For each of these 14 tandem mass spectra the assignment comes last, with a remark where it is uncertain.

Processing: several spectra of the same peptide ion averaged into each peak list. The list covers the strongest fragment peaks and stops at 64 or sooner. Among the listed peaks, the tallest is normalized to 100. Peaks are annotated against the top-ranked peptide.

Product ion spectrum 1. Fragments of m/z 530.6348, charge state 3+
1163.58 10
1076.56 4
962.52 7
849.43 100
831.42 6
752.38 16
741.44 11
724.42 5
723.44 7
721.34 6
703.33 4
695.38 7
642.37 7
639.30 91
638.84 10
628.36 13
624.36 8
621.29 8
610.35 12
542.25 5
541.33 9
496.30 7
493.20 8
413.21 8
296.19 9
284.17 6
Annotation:
* 284.17 = y2
* 413.21 = y3
* 542.25 = y4
* 639.30 = y5
* 752.38 = y6
* 849.43 = y7
* 962.52 = y8
* 1076.56 = y9
* 1163.58 = y10
* 638.84 = y11++
* 695.38 = y12++
* 628.36 = b6
* 741.44 = b7
* 621.29 = y5-H2O
* 831.42 = y7-H2O
* 296.19 = b3-H2O
* 496.30 = b5-H2O
* 610.35 = b6-H2O
* 723.44 = b7-H2O
* 724.42 = b7-NH3
* 493.20 = internal PEEH
* 703.33 = internal PLPEEH
Possible peptides:
#1 VTLLSNLPLPEEHK (99%)
Modified residues: none

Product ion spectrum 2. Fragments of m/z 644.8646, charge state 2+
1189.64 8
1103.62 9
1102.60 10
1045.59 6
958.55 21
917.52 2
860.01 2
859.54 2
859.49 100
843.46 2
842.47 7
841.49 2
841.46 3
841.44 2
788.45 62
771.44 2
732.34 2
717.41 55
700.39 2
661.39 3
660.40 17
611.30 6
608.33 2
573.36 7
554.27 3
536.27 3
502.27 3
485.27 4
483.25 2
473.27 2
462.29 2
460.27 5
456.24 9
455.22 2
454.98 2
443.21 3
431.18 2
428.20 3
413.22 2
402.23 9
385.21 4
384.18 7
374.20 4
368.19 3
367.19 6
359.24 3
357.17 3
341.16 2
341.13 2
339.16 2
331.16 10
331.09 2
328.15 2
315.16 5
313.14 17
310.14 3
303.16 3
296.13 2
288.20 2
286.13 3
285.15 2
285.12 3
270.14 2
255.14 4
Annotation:
* 288.20 = y2
* 359.24 = y3
* 573.36 = y5
* 660.40 = y6
* 717.41 = y7
* 788.45 = y8
* 859.49 = y9
* 958.55 = y10
* 1045.59 = y11
* 1102.60 = y12
* 1189.64 = y13
* 331.16 = b4
* 700.39 = y7-NH3
* 841.49 = y9-H2O
* 842.47 = y9-NH3
* 313.14 = b4-H2O
* 483.25 = b6-H2O
* 611.30 = b8-H2O
* 303.16 = a4
* 843.46 = y9-NH3 iso1
* 1103.62 = y12 iso1
Possible peptides:
#1 VSGSVAAGSLTALR (99%)
Modified residues: none

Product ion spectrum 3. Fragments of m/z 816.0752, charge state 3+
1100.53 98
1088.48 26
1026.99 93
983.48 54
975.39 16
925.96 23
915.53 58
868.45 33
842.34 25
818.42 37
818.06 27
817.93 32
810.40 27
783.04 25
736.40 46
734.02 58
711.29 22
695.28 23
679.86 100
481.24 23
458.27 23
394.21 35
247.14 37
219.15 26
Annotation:
* 915.53 = y8
* 458.27 = y8++
* 679.86 = y12++
* 736.40 = y13++
* 817.93 = y14++
* 868.45 = y15++
* 925.96 = y16++
* 983.48 = y17++
* 1026.99 = y18++
* 1100.53 = y19++
* 734.02 = y19+++
* 783.04 = y20+++
* 247.14 = b2
* 394.21 = b3
* 481.24 = b4
* 711.29 = b6
* 975.39 = b8
* 1088.48 = b9
* 219.15 = a2
* 810.40 = precursor-NH3+++
* 818.42 = y14++ iso1
Possible peptides:
#1 VFFSN[Deamidated]DTYLPSQMPAALKPYR (90%)
Modified residues: deamidation on N5

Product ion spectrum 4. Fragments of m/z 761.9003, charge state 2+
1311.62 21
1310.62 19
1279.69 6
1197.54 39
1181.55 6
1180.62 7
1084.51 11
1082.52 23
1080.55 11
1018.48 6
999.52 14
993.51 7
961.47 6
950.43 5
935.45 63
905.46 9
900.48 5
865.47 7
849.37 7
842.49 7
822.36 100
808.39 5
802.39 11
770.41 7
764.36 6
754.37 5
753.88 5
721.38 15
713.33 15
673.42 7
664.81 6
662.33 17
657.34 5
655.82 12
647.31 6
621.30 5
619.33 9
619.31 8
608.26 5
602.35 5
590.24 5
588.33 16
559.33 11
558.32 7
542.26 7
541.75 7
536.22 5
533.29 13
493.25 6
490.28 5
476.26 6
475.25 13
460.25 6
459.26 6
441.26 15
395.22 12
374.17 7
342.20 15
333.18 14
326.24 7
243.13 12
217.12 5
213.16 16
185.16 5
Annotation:
* 333.18 = y3
* 533.29 = y5
* 662.33 = y6
* 822.36 = y7
* 935.45 = y8
* 1082.52 = y9
* 541.75 = y9++
* 1197.54 = y10
* 1310.62 = y11
* 655.82 = y11++
* 213.16 = b2
* 326.24 = b3
* 441.26 = b4
* 588.33 = b5
* 647.31 = y11-NH3++
* 185.16 = a2
* 342.20 = internal IID
* 542.26 = y9++ iso1
* 1311.62 = y11 iso1
Possible peptides:
#1 VIIDFIC[Carbamidomethyl]ESLGTR (99%)
Modified residues: carbamidomethylation on C7

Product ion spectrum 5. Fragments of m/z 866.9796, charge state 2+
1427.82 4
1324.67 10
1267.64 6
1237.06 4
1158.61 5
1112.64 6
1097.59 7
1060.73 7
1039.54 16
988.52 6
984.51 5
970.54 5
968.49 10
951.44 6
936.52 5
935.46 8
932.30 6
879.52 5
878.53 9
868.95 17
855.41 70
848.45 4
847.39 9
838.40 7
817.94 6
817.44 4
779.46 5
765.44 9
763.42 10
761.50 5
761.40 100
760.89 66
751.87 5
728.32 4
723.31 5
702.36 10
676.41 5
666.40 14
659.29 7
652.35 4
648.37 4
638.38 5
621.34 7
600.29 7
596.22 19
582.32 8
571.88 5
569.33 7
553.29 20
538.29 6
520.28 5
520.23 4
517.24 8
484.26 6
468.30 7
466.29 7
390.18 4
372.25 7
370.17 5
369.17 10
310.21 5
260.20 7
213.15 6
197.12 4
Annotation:
* 260.20 = y2
* 538.29 = y4
* 855.41 = y7
* 968.49 = y8
* 1039.54 = y9
* 520.28 = y9++
* 1267.64 = y11
* 1324.67 = y12
* 760.89 = y14++
* 817.44 = y15++
* 213.15 = b2
* 310.21 = b3
* 466.29 = b5
* 765.44 = b8
* 878.53 = b9
* 838.40 = y7-NH3
* 951.44 = y8-NH3
* 751.87 = y14-H2O++
* 676.41 = b7-H2O
* 369.17 = internal PVGD
* 553.29 = internal PVGDLA
* 596.22 = internal PGYYD
* 761.40 = y14++ iso1
* 817.94 = y15++ iso1
* 879.52 = b9 iso1
Possible peptides:
#1 VLPVGDLALPGYYDLK (99%)
Modified residues: none

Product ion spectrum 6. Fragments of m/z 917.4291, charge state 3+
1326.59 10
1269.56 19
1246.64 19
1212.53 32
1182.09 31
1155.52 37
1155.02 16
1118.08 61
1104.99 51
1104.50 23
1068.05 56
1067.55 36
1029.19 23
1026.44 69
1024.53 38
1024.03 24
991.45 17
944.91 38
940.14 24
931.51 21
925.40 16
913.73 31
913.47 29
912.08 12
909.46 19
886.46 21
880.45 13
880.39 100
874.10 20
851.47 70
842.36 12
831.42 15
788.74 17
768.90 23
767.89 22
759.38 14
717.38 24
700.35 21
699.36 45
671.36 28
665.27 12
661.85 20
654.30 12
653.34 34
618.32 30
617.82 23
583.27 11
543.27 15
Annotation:
* 886.46 = y8
* 880.39 = y17++
* 944.91 = y18++
* 1026.44 = y19++
* 1104.50 = y21++
* 1155.02 = y22++
* 1212.53 = y23++
* 543.27 = b5
* 699.36 = b7
* 991.45 = b9
* 583.27 = b6-NH3
* 671.36 = a7
* 700.35 = b7 iso1
* 1104.99 = y21++ iso1
* 1155.52 = y22++ iso1
Possible peptides:
#1 VNIDTGVYEPC[Carbamidomethyl]SGEGTNAEALAHFAK (90%)
Modified residues: carbamidomethylation on C11

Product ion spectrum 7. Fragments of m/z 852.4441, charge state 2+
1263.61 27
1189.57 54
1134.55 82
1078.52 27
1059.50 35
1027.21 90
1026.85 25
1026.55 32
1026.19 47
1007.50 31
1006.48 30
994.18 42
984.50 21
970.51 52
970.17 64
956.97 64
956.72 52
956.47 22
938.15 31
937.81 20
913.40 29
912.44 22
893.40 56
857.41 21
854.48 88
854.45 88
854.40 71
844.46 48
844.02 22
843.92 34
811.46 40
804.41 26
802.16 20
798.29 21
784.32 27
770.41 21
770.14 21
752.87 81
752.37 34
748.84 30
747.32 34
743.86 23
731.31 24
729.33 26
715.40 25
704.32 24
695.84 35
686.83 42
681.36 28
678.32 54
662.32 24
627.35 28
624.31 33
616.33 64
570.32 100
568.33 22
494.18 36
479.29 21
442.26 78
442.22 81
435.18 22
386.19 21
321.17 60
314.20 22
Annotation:
* 321.17 = y3
* 678.32 = y6
* 893.40 = y8
* 1006.48 = y9
* 1134.55 = y11
* 695.84 = y13++
* 752.37 = y14++
* 314.20 = b3
* 442.26 = b4
* 570.32 = b5
* 627.35 = b6
* 811.46 = b8
* 1026.55 = b10
* 1059.50 = y10-H2O
* 686.83 = y13-H2O++
* 743.86 = y14-NH3++
* 681.36 = b7-NH3
* 843.92 = precursor-NH3++
* 1007.50 = y9 iso1
Possible peptides:
#1 TVLQQGAINTDELSSK (99%)
Modified residues: none

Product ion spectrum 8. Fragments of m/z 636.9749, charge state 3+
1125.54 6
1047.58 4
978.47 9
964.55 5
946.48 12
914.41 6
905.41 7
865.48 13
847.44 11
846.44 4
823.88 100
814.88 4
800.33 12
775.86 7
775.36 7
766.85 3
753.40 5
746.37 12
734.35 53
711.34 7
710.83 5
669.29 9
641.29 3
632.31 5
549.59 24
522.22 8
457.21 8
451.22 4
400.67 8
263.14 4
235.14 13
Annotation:
* 451.22 = y3
* 734.35 = y5
* 847.44 = y6
* 978.47 = y7
* 1125.54 = y8
* 710.83 = y11++
* 775.36 = y12++
* 823.88 = y13++
* 549.59 = y13+++
* 905.41 = y14++
* 263.14 = b2
* 766.85 = y12-NH3++
* 814.88 = y13-H2O++
* 457.21 = b8-H2O++
* 235.14 = a2
* 522.22 = internal PEGTH
* 669.29 = internal PEGTHF
* 711.34 = y11++ iso1
* 775.86 = y12++ iso1
Possible peptides:
#1 VYPEGTHFMIPWFER (99%)
Modified residues: none

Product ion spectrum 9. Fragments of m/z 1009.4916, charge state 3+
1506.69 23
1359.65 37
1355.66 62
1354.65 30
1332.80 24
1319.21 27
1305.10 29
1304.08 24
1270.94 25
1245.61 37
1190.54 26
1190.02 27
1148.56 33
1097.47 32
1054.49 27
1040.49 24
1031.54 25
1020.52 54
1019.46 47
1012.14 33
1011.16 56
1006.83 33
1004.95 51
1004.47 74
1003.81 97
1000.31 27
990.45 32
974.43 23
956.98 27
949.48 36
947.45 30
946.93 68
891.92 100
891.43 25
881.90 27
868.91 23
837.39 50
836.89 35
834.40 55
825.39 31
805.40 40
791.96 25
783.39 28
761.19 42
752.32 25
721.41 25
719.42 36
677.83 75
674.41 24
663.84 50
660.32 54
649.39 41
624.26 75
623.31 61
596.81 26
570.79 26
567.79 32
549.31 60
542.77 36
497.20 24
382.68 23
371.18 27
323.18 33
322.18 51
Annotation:
* 322.18 = y2
* 549.31 = y4
* 719.42 = y6
* 1148.56 = y10
* 1245.61 = y11
* 623.31 = y11++
* 1359.65 = y12
* 836.89 = y15++
* 946.93 = y17++
* 1054.49 = y19++
* 567.79 = b11++
* 1354.65 = b13
* 677.83 = b13++
* 834.40 = b16++
* 891.43 = b17++
* 1004.47 = b19++
* 1097.47 = b21++
* 1190.02 = b23++
* 825.39 = b16-H2O++
* 1003.81 = precursor-NH3+++
* 837.39 = y15++ iso1
* 1190.54 = b23++ iso1
Possible peptides:
#1 VHPQVLASSSQGYPSENPEADNAVQVFR (90%)
Modified residues: none

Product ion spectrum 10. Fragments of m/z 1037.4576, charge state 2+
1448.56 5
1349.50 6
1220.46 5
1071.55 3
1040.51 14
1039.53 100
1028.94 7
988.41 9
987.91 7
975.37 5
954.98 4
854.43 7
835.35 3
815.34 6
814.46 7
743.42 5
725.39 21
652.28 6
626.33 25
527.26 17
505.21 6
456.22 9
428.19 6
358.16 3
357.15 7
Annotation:
* 505.21 = y5
* 652.28 = y6
* 815.34 = y7
* 975.37 = y8
* 1220.46 = y10
* 1349.50 = y11
* 1448.56 = y12
* 987.91 = y17++
* 357.15 = b3
* 456.22 = b4
* 527.26 = b5
* 626.33 = b6
* 725.39 = b7
* 854.43 = b8
* 1028.94 = precursor-NH3++
* 428.19 = internal PC[Carbamidomethyl]VA
* 358.16 = b3 iso1
* 988.41 = y17++ iso1
Possible peptides:
#1 VPC[Carbamidomethyl]VAVVENMC[Carbamidomethyl]YFDADGK (99%)
Modified residues: carbamidomethylation on C3 and carbamidomethylation on C11

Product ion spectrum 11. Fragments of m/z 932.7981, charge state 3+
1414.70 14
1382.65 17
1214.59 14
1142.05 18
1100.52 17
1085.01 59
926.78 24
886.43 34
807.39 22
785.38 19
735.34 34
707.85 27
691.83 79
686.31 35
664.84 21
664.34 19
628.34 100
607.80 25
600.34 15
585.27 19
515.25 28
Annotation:
* 585.27 = y5
* 686.31 = y6
* 785.38 = y7
* 886.43 = y8
* 1100.52 = y10
* 1382.65 = y13
* 691.83 = y13++
* 735.34 = y14++
* 1085.01 = y21++
* 515.25 = b4
* 628.34 = b5
* 1214.59 = b11
* 607.80 = b11++
* 664.34 = b12++
* 1414.70 = b13
* 707.85 = b13++
* 600.34 = a5
* 926.78 = precursor-H2O+++
* 664.84 = b12++ iso1
Possible peptides:
#1 YTIHLPTSTAEISPGQDVTVTTHDGR (90%)
Modified residues: none

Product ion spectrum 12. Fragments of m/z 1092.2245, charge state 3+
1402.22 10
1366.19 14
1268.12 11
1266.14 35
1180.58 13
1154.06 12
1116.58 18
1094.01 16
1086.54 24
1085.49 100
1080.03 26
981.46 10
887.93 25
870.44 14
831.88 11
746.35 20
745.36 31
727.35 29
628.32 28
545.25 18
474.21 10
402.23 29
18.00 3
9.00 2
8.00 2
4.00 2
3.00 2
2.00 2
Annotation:
* 402.23 = y4
* 628.32 = y6
* 870.44 = y8
* 1116.58 = y10
* 1180.58 = y22++
* 474.21 = b5
* 545.25 = b6
* 745.36 = b8
* 887.93 = b18++
* 1080.03 = b22++
* 727.35 = b8-H2O
* 1086.54 = precursor-NH3+++
* 746.35 = b8 iso1
Possible peptides:
#1 TTGDVATVGITDHAQGHLGEVVFVELPEPGTK (90%)
Modified residues: none

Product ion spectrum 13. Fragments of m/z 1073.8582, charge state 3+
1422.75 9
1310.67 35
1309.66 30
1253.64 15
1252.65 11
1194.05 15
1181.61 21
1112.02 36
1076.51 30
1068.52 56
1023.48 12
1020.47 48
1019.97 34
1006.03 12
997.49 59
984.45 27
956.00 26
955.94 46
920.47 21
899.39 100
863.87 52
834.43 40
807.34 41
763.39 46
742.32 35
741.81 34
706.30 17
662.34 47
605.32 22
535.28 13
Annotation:
* 605.32 = y5
* 662.34 = y6
* 763.39 = y7
* 834.43 = y8
* 997.49 = y9
* 1068.52 = y10
* 1181.61 = y11
* 1252.65 = y12
* 1309.66 = y13
* 1422.75 = y14
* 706.30 = b12++
* 741.81 = b13++
* 807.34 = b14++
* 863.87 = b15++
* 899.39 = b16++
* 955.94 = b17++
* 984.45 = b18++
* 1019.97 = b19++
* 1076.51 = b20++
* 1112.02 = b21++
* 742.32 = b13++ iso1
* 1020.47 = b19++ iso1
* 1253.64 = y12 iso1
* 1310.67 = y13 iso1
Possible peptides:
#1 VFAC[Carbamidomethyl]HNSTVHEEAMLAIGALAYATGPDFVK (90%)
Modified residues: carbamidomethylation on C4

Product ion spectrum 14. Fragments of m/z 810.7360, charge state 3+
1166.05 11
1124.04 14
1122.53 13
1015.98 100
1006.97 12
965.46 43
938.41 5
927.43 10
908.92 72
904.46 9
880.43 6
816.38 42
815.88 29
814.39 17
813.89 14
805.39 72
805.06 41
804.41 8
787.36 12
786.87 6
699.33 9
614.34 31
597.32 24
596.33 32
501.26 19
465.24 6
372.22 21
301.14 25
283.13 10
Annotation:
* 805.39 = y7
* 904.46 = y8
* 787.36 = y14++
* 815.88 = y15++
* 908.92 = y16++
* 965.46 = y17++
* 1015.98 = y18++
* 1122.53 = y20++
* 1166.05 = y21++
* 301.14 = b3
* 501.26 = b5
* 614.34 = b6
* 699.33 = b13++
* 1006.97 = y18-H2O++
* 283.13 = b3-H2O
* 596.33 = b6-H2O
* 597.32 = b6-NH3
* 805.06 = precursor-NH3+++
* 816.38 = y15++ iso1
Possible peptides:
#1 VSNVTIWGNHSTTQ[Deamidated]VPDFLN[Deamidated]AK (55%)
#2 VSNVTIWGN[Deamidated]HSTTQVPDFLN[Deamidated]AK (45%)
Positional isomers that this scan does not fully resolve.
Organism: Zea mays

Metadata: Species sampled: Zea mays. Note that fragmentation was by CID.